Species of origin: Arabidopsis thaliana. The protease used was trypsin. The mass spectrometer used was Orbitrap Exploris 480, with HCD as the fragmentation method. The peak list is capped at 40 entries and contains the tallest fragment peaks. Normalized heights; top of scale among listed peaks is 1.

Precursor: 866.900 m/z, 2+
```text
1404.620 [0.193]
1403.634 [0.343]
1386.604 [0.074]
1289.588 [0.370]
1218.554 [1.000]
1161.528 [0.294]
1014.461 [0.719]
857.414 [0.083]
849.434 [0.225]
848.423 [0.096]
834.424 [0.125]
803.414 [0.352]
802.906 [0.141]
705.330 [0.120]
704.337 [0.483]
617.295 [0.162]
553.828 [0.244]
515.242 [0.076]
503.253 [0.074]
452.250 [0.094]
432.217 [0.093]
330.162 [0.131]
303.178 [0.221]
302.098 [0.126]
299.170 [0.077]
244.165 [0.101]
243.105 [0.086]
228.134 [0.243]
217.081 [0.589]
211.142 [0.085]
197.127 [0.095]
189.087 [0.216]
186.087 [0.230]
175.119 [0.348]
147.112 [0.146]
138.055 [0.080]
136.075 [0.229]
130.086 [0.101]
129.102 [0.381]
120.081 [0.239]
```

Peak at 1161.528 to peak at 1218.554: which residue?
They sit 57.026 apart, and that matches glycine (G) (residue mass 57.021).

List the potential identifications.
1. SEINAGFFYSNAEQR, probability 0.99

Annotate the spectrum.
175.12 -> y1+, 303.18 -> y2+, 432.22 -> y3+, 503.25 -> y4+, 617.30 -> y5+, 704.34 -> y6+, 1014.46 -> y8+, 1161.53 -> y9+, 1218.55 -> y10+, 1289.59 -> y11+, 1403.63 -> y12+, 217.08 -> b2+, 330.16 -> b3+, 515.24 -> b5+, 1386.60 -> y12-NH3+, 189.09 -> a2+, 186.09 -> internal NA, 228.13 -> internal IN, 299.17 -> internal INA, 120.08 -> Imm-F, 136.08 -> Imm-Y

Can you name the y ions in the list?
y1, y2, y3, y4, y5, y6, y8, y9, y10, y11 and y12.

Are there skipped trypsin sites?
Missed cleavages: none.

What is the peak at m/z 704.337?
The ion y6+ gives the peak at m/z 704.337; it corresponds to the last 6 residues (SNAEQR), charge 1+.

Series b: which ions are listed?
b2, b3 and b5.